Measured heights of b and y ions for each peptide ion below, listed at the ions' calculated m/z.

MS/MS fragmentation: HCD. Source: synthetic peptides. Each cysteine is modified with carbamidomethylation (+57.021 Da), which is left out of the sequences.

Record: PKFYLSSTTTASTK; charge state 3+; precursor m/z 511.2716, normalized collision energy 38
147.113 47 y1
226.155 40 b2
248.160 48 y2
254.142 3 y5++
335.193 76 y3
368.705 2 b6++
373.223 24 b3
406.230 65 y4
507.277 96 y5
536.287 17 b4
599.311 10 b11++
608.325 100 y6
649.371 11 b5
709.373 43 y7
736.403 9 b6
796.405 31 y8
823.435 5 b7
883.437 19 y9
924.483 3 b8
996.521 1 y10

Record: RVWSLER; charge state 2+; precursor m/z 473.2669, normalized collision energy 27
175.119 100 y1
256.177 5 b2
304.162 3 y2
386.211 1 b6++
417.246 1 y3
442.256 9 b3
504.278 7 y4
529.288 14 b4
642.372 33 b5
690.357 32 y5
771.415 88 b6
789.425 43 y6

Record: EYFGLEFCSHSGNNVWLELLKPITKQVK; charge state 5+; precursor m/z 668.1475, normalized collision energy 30
147.113 11 y1
246.181 12 y2
293.113 34 b2
374.240 8 y3
407.263 11 y7++
440.182 3 b3
470.641 4 y12+++
471.311 16 y8++
497.203 4 b4
502.335 5 y4
527.853 6 y9++
532.668 5 y13+++
584.395 23 y10++
603.382 10 y5
610.287 4 b5
648.916 57 y11++
705.458 70 y12++
707.790 3 b12++
716.466 3 y6
735.423 3 y19+++
739.330 3 b6
764.434 4 y20+++
798.498 92 y13++
813.519 100 y7
817.777 11 y21+++
821.833 5 b14++
848.032 5 y14++
866.800 19 y22+++
871.367 2 b15++
909.814 22 y23+++
941.614 24 y8
947.509 3 y24+++
962.075 1 y16++
966.516 7 y25+++
990.586 4 y17++
1054.698 12 y9
1133.461 5 b9
1146.147 3 y20++
1167.782 5 y10
1226.162 1 y21++
1270.520 1 b10
1296.825 7 y11
1409.909 2 y12
1595.988 1 y13

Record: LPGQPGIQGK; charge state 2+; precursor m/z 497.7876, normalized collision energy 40
147.113 24 y1
204.134 16 y2
211.144 10 b2
268.166 17 b3
300.179 1 y6++
332.193 20 y3
396.224 31 b4
441.246 25 y9++
445.277 7 y4
502.298 9 y5
550.298 6 b6
599.351 100 y6
784.431 18 y8
881.484 7 y9

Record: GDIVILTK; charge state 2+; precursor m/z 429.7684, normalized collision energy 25
147.113 5 y1
173.056 13 b2
248.160 19 y2
286.140 24 b3
287.202 1 y5++
343.744 16 y6++
361.245 19 y3
385.208 9 b4
474.329 68 y4
498.292 3 b5
573.397 100 y5
611.376 1 b6
686.481 36 y6
712.424 1 b7

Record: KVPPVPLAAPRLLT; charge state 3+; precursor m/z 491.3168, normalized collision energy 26
120.066 6 y1
211.642 1 b4++
228.171 3 b2
233.150 1 y2
261.176 1 b5++
300.197 9 y5++
309.702 43 b6++
325.223 5 b3
335.716 3 y6++
366.244 12 b7++
371.235 1 y7++
401.763 18 b8++
422.276 12 b4
437.281 7 b9++
476.303 71 y9++
502.335 1 y4
521.345 100 b5
563.858 5 b11++
599.388 63 y5
618.397 1 b6
620.400 3 b12++
622.890 13 y12++
670.425 26 y6
672.424 1 y13++
676.942 8 b13++
731.481 11 b7
741.462 67 y7
802.519 9 b8
854.546 14 y8
873.556 2 b9
951.599 13 y9

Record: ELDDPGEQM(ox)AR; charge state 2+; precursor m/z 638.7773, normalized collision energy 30
175.119 12 y1
243.134 19 b2
246.156 5 y2
393.191 7 y3
402.687 98 y7++
460.201 8 y8++
473.188 12 b4
521.250 22 y4
574.256 8 y10++
650.293 10 y5
707.314 19 y6
804.367 100 y7
919.394 18 y8
1034.421 28 y9

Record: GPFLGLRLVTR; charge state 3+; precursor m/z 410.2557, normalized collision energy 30
155.081 12 b2
175.119 3 y1
276.167 1 y2
302.150 5 b3
379.256 2 y6++
407.767 35 y7++
415.234 1 b4
464.309 47 y8++
488.319 1 y4
537.843 100 y9++
586.369 2 y10++

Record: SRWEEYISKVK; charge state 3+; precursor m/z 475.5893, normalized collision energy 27
147.113 9 y1
231.158 3 y4++
244.140 5 b2
246.181 10 y2
280.135 3 b4++
287.700 13 y5++
344.656 8 b5++
369.231 16 y6++
374.276 8 y3
426.188 5 b6++
430.220 6 b3
433.753 2 y7++
461.308 100 y4
482.730 2 b7++
559.262 29 b4
574.392 60 y5
639.828 5 b10++
688.305 92 b5
737.456 23 y6
851.368 67 b6
866.498 5 y7
964.452 4 b7
1051.484 1 b8

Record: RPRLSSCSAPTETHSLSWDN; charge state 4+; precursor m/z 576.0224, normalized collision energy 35
133.061 89 y1
248.088 14 y2
429.224 9 b7++
472.740 8 b8++
508.259 22 b9++
527.591 19 b14+++
556.602 68 b15+++
594.297 18 b16+++
607.309 14 b11++
623.307 20 b17+++
671.830 72 b12++
685.334 10 b18+++
721.315 6 y6
722.354 100 b13++
723.676 8 b19+++
790.884 18 b14++